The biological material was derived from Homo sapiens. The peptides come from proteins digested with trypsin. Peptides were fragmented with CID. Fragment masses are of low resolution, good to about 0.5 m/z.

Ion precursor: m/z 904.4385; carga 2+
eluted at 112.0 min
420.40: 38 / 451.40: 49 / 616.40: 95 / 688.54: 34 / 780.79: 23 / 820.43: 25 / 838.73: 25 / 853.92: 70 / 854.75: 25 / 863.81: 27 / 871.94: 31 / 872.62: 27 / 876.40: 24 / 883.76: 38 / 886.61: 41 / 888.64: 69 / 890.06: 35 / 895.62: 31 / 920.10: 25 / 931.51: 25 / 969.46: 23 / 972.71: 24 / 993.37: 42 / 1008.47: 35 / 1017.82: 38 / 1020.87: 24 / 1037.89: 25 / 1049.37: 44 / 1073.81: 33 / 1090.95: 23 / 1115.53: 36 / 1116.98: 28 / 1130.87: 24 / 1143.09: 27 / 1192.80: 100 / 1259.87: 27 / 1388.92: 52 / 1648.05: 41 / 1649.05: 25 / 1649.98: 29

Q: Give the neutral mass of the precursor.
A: 1806.862 Da, calculated as (m/z − 1.00728) × 2.

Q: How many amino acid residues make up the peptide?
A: The peptide is 11 residues long.

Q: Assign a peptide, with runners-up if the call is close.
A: (tmtpro)-DEWTQLDMFYR (near certain)

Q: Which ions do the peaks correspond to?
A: 420.40 b1+; 616.40 y4+; 895.62 precursor-H2O++; 972.71 y7+; 1073.81 y8+; 1192.80 b7+; 1259.87 y9+; 1388.92 y10+